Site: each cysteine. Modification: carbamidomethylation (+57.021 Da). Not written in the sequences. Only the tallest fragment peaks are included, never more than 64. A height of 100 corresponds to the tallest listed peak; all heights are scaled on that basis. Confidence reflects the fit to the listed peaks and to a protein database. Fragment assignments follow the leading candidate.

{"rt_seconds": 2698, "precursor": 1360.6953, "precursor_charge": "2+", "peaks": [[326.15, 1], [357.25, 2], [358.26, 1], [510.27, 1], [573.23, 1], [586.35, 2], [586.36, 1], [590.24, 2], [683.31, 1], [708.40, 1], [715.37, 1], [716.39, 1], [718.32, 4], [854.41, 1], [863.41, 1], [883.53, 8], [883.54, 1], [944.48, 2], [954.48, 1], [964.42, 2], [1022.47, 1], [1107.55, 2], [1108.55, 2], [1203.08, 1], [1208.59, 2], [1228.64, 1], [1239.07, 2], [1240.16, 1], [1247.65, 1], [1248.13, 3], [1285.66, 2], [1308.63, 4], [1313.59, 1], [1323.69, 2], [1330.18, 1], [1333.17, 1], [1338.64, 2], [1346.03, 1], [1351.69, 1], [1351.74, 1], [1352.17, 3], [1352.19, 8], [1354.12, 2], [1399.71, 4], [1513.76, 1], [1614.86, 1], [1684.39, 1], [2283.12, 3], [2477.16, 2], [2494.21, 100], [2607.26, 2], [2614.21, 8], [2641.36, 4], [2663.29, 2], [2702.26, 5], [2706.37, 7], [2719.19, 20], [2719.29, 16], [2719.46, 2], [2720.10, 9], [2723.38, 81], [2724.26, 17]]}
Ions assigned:
mz,ion
357.25,y3
586.36,y5
883.53,y8
1228.64,y12
1285.66,y13
1399.71,y14
2283.12,y22
2494.21,y24
2607.26,y25
715.37,b6
944.48,b9
1107.55,b10
1208.59,b11
2477.16,y24-NH3
1351.69,prec-H2O++
1352.17,prec-NH3++
326.15,PNN internal
1108.55,b10 isotope
Leading candidate: LIPNNYTGAYTLNGGGACPSLTQPIK (0.99)
PTMs: only the fixed ones; Formula: C120H190N32O38S; Precursor error: +4.4 ppm; Bonds covered: 13 of 25; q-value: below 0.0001; Precursor neutral mass: 2719.376 Da

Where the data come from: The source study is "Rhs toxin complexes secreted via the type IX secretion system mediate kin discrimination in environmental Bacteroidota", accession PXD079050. Source organism: Chryseobacterium nematophagum. Experimental condition: material: culture supernatant (secreted proteins); time: overnight culture; extract: TCA precipitation. Peptides were generated by digestion with trypsin. The measurements were made on timsTOF HT.